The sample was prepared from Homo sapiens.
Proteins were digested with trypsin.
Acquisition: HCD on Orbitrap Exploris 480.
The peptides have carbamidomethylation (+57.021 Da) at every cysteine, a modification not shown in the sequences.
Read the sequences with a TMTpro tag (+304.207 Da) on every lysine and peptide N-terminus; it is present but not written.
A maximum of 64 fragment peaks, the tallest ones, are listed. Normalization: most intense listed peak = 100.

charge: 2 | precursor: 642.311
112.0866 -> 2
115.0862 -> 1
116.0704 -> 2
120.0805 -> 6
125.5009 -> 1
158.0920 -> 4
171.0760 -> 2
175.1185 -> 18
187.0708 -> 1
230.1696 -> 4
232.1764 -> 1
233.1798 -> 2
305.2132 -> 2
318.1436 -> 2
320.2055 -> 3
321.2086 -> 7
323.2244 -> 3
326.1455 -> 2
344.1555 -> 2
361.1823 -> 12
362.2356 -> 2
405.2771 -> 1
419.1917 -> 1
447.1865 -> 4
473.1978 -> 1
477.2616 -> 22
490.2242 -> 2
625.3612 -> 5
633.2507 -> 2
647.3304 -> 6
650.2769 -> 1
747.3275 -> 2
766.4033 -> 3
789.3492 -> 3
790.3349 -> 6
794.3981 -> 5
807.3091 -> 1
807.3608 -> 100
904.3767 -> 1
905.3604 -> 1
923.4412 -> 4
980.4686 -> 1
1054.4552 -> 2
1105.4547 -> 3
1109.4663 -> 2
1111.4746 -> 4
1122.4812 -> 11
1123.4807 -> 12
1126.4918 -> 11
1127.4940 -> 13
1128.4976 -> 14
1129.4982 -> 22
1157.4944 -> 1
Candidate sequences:
#1 GDP[+15.9949]GFEGER, leaning, 75%
#2 other, doubtful, 25%
Precursor neutral mass: 1282.607 Da
Matched peaks: 112.0866 immonium R-17, 120.0805 immonium F, 158.0920 y1-17, 171.0760 P[+15.9949]G internal, 175.1185 y1, 187.0708 EG internal, 305.2132 intact tag, 318.1436 P[+15.9949]GF internal, 344.1555 y3-17, 361.1823 y3, 362.2356 b1, 447.1865 P[+15.9949]GFE internal, 473.1978 y4-17, 477.2616 b2, 490.2242 y4, 633.2507 P[+15.9949]GFEGE internal, 647.3304 b4, 766.4033 a5, 789.3492 y7-18, 790.3349 y7-17, 794.3981 b5, 807.3608 y7, 904.3767 y8-18, 905.3604 y8-17, 923.4412 b6, 980.4686 b7